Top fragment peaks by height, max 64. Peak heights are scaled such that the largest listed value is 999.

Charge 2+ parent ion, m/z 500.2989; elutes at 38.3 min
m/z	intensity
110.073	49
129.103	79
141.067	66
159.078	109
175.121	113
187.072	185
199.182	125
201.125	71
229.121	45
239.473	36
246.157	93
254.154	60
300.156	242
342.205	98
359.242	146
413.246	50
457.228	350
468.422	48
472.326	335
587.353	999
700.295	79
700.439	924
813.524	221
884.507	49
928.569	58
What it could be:
* ADILDLLAR	0.99
Calculated monoisotopic mass: 998.5760 Da
Share of listed intensity explained: 86%
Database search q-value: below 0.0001
Protein: Alanine-tRNA ligase (DEACI_2567, A0A8S0Y3H2)
Precursor neutral mass: 998.583 Da
Residues whose order the peaks leave open: A1-D2
Peak assignments: [(159.078, "a2+"), (175.121, "y1+"), (187.072, "b2+"), (201.125, "internal-DI-CO"), (229.121, "internal-DI"), (246.157, "y2+"), (300.156, "b3+"), (342.205, "internal-DIL"), (359.242, "y3+"), (413.246, "b4+"), (457.228, "internal-DILD"), (472.326, "y4+"), (587.353, "y5+"), (700.439, "y6+"), (813.524, "y7+")]

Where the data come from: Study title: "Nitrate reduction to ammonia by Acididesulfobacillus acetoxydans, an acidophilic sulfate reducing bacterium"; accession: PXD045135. Source species: Acididesulfobacillus acetoxydans. Conditions of this sample: strain: DSM 29876; material: cells; medium: anoxic basal medium with glycerol and yeast extract; time: mid-exponential phase; treatment: nitrate as electron acceptor (20 mM nitrate). The proteins were cleaved with trypsin. For these measurements the instrument was Orbitrap Exploris 480 and fragmentation was done by HCD.